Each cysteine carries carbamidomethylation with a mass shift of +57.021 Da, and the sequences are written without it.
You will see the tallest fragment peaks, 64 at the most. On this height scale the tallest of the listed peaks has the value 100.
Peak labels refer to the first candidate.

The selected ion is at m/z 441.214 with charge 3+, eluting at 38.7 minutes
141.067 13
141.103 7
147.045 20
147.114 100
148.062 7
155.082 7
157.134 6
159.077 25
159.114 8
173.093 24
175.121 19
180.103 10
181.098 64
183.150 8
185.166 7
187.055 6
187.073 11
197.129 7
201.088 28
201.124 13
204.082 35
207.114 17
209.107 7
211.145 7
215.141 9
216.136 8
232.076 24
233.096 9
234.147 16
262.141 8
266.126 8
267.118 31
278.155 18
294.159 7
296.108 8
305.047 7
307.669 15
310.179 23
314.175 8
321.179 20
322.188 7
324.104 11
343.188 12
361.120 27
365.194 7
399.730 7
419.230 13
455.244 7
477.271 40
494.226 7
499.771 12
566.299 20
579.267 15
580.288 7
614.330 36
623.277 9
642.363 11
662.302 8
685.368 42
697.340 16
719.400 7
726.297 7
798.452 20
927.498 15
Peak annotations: 147.114: y1 | 234.147: y2 | 321.179: y3 | 477.271: y5 | 614.330: y6 | 307.669: y6(2+) | 685.368: y7 | 343.188: y7(2+) | 798.452: y8 | 399.730: y8(2+) | 927.498: y9 | 499.771: y10(2+) | 324.104: b2 | 216.136: y2-18 | 455.244: y9-18(2+) | 296.108: a2 | 266.126: AHG internal | 294.159: HGV internal | 314.175: AEI internal | 322.188: IAH internal | 361.120: CAE internal | 365.194: AHGV internal
Peptide: YCAEIAHGVSSK (secure, 99%)
Bond coverage: 9 of 11; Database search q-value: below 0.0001; Organism: Bombyx mori; Neutral mass: 1320.620 Da

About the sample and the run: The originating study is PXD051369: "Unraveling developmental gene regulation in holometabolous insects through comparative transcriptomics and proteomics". Organism(s): Bombyx mori. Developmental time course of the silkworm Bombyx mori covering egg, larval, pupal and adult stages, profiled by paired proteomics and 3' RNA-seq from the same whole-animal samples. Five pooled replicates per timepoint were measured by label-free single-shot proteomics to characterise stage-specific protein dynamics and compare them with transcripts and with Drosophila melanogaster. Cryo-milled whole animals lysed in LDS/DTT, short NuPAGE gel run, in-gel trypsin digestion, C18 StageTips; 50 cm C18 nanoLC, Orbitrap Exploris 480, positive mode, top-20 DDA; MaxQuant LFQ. Sample details: material: whole animal; time: egg, freshly laid (white); stage: egg. Digestion was done with trypsin. Spectra were recorded on Orbitrap Exploris 480 using HCD fragmentation.